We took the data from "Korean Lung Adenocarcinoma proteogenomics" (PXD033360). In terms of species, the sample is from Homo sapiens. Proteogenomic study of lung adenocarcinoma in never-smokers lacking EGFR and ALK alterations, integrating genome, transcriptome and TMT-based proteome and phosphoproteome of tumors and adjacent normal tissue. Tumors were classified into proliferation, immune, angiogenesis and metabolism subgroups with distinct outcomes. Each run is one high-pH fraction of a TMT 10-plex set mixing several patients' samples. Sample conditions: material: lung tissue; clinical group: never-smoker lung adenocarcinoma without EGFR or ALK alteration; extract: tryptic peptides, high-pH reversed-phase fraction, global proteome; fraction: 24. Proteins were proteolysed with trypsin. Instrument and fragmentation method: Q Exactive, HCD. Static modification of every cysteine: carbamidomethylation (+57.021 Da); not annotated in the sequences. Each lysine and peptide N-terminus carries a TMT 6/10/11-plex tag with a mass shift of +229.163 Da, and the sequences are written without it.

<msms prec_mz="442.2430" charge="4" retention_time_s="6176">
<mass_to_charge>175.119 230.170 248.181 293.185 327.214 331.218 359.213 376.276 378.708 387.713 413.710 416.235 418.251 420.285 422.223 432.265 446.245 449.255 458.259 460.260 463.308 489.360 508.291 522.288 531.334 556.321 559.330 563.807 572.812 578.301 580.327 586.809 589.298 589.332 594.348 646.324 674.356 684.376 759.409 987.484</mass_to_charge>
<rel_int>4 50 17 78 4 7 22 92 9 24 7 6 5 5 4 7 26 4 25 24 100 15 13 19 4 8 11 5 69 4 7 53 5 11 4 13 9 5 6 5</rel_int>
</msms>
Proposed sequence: ETEGLRQEMSK
Assignment confidence: 99%
Also possible: none close
Chemical formula: C68[13C]8H130N18[15N]2O25S; Theoretical neutral mass: 1764.9446 Da; Precursor error: -1.0 ppm; Explained intensity: 58%; Backbone bonds with an ion: 10 of 10; From protein: Apolipoprotein A-I (APOA1, P02647); Residues: 102-112; Species: Homo sapiens; Observed mass: 1764.943 Da
Assignments: 230.170 whole tag, 327.214 int GLR, 331.218 a1, 359.213 b1, 376.276 y1, 432.265 a2, 449.255 b6-H2O^2+, 458.259 b6^2+, 460.260 b2, 463.308 y2, 522.288 b7^2+, 578.301 b8-NH3^2+, 580.327 y8-H2O^2+, 586.809 b8^2+, 589.298 b3, 589.332 y8^2+, 594.348 y3, 646.324 b4, 759.409 b5